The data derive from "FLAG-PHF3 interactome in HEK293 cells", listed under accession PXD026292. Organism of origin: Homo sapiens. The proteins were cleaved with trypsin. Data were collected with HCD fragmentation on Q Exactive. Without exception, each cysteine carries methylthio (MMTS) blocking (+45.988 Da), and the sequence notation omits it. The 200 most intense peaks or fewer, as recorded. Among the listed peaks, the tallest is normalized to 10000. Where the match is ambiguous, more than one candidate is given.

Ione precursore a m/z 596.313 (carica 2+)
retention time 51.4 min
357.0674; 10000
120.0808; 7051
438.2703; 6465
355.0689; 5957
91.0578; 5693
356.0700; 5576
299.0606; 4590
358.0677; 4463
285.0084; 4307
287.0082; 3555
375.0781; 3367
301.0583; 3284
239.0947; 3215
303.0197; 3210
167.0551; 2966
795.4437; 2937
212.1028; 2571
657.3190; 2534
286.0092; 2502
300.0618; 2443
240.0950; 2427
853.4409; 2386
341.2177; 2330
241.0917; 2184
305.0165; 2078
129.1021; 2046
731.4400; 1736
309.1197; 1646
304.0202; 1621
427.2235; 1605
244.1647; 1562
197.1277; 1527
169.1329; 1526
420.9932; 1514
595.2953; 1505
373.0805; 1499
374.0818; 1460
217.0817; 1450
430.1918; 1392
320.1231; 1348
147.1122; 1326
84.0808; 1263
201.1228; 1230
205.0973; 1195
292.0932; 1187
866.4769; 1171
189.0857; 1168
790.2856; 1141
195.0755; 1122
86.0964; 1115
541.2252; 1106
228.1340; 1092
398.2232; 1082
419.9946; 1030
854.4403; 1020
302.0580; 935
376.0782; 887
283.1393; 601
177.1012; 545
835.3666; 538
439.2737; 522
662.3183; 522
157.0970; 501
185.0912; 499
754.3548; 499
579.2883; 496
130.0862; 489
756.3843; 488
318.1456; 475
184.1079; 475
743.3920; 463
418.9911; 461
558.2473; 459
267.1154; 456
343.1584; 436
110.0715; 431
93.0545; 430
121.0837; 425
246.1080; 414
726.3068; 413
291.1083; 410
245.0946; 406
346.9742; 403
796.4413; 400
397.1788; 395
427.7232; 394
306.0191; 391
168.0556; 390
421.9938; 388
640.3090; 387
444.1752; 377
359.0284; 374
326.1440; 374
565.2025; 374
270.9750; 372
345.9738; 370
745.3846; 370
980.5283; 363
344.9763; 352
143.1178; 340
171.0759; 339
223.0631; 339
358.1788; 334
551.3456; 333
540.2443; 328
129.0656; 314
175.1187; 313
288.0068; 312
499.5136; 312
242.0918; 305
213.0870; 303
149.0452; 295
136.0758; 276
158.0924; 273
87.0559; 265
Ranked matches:
1. NPNAPM[Oxidation]LPPPK - 99%
Mods: oxidation on M6; Chemical formula: C53H86N14O15S; Calculated monoisotopic mass: 1190.6118 Da; Share of listed intensity explained: 20%; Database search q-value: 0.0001; From protein: U2 snRNP-associated SURP motif-containing protein (U2SURP, O15042); Residues: 393-403; Order taken from the database: N1-P2, P5-M6
Annotated peaks: 438.2703 = y4 | 795.4437 = y7 | 212.1028 = b2 | 341.2177 = y3 | 129.1021 = y1-18 | 731.4400 = y7-64 | 309.1197 = b3-17 | 244.1647 = y2 | 147.1122 = y1 | 84.0808 = imm. K-17 | 866.4769 = y8 | 195.0755 = b2-17 | 86.0964 = imm. L/I | 398.2232 = y7^2 | 439.2737 = y4 13C | 754.3548 = b7 | 130.0862 = y1-17 | 184.1079 = a2 | 796.4413 = y7 13C | 397.1788 = b4 | 326.1440 = b3 | 980.5283 = y9 | 551.3456 = y5 | 87.0559 = a1